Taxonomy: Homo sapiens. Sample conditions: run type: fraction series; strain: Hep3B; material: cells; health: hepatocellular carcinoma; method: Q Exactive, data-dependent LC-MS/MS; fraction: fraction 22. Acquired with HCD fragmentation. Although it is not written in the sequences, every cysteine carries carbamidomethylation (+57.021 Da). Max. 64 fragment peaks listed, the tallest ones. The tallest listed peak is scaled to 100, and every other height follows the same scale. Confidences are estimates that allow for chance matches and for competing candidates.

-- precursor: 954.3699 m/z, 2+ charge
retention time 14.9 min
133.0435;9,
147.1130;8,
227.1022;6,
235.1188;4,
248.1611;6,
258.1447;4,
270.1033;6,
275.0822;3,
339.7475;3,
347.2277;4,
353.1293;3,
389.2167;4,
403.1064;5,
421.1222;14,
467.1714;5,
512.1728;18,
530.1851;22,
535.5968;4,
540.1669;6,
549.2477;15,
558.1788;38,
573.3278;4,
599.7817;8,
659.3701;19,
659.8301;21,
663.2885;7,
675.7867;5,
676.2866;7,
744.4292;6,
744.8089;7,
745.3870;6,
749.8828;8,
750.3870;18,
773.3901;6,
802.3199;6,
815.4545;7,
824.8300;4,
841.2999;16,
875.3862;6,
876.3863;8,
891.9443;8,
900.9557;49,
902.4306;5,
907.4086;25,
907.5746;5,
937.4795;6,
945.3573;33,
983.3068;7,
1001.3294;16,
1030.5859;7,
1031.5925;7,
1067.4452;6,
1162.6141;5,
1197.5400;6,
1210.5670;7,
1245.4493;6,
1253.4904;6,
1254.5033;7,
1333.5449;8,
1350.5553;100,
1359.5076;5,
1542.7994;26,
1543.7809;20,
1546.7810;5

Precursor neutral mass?
The value is 1906.725 Da, the product of (m/z − 1.00728) and 2.

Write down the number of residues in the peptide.
It contains 15 residues.

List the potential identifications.
1. EMCHPGECPFNCNQK [0.99]

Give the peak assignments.
1350.5553 → y11
558.1788 → b4
945.3573 → prec-H2O++
907.4086 → y7
530.1851 → a4
1001.3294 → b8
841.2999 → b7
549.2477 → y4
421.1222 → b3
133.0435 → C(cam) immonium
1333.5449 → y11-NH3
147.1130 → y1
676.2866 → y11++ iso1
983.3068 → b8-H2O
663.2885 → y5
1254.5033 → y10 iso1
1067.4452 → y8
1245.4493 → b10
1253.4904 → y10
540.1669 → b4-H2O
1359.5076 → b11
403.1064 → b3-H2O
675.7867 → y11++
389.2167 → y3
235.1188 → internal HP
258.1447 → y2-NH3
275.0822 → internal NC

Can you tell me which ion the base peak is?
m/z 1350.5553 represents y11, namely the last 11 residues (PGECPFNCNQK), charge 1+.